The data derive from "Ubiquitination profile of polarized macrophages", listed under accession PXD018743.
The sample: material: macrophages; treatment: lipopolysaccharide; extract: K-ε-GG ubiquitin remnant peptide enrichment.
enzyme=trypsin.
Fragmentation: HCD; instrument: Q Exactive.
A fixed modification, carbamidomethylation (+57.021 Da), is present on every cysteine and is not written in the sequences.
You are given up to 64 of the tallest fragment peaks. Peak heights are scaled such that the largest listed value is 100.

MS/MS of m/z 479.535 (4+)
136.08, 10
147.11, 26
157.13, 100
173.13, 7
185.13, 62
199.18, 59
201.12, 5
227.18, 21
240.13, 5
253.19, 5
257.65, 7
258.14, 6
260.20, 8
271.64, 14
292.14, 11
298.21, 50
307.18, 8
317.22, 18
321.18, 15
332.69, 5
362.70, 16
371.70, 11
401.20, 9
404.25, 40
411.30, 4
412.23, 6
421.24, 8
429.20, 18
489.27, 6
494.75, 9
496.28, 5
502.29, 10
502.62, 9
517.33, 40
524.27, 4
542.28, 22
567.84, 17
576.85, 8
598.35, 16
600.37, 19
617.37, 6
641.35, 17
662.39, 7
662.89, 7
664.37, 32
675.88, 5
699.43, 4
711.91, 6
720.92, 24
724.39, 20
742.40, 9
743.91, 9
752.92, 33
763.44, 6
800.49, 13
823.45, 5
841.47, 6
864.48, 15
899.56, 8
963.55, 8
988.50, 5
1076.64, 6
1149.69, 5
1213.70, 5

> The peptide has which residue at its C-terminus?
K (lysine).

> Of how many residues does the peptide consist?
18 residues.

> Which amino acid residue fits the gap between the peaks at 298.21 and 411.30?
Here the gap is 113.09, a match for leucine or isoleucine (L/I) with its residue mass of 113.08.

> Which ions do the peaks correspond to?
{"y1": 147.11, "a2": 157.13, "internal-VT-CO": 173.13, "b2": 185.13, "internal-LL-CO": 199.18, "internal-VT": 201.12, "internal-LL": 227.18, "internal-LSG-H2O": 240.13, "internal-LSG": 258.14, "y2": 260.20, "internal-PGH": 292.14, "b3": 298.21, "y3": 317.22, "y6²⁺": 332.69, "y4": 404.25, "b4": 411.30, "internal-PGHH": 429.20, "y5": 517.33, "internal-PGHHL": 542.28, "b11-H2O²⁺": 567.84, "b11²⁺": 576.85, "y11-H2O²⁺": 598.35, "y6-CH4SO": 600.37, "b12-H2O²⁺": 617.37, "internal-PGHHLV": 641.35, "y6": 664.37, "y12²⁺": 675.88, "y14-CH4SO²⁺": 720.92, "y14-H2O²⁺": 743.91, "y14²⁺": 752.92, "y7": 763.44, "y8-CH4SO": 800.49, "y8": 864.48, "y9-CH4SO": 899.56, "y9": 963.55, "y10": 1076.64, "y11": 1213.70}

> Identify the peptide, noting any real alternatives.
ALLLPGHHLVTVM[Oxidation]LSGIK
Probability correct: 99%
Alternatives: -

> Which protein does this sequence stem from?
Staphylococcal nuclease domain-containing protein 1 (Snd1, Q78PY7), residues 210 to 227.

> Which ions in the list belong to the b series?
b2, b3, b4 and b11.

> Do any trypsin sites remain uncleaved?
It has none.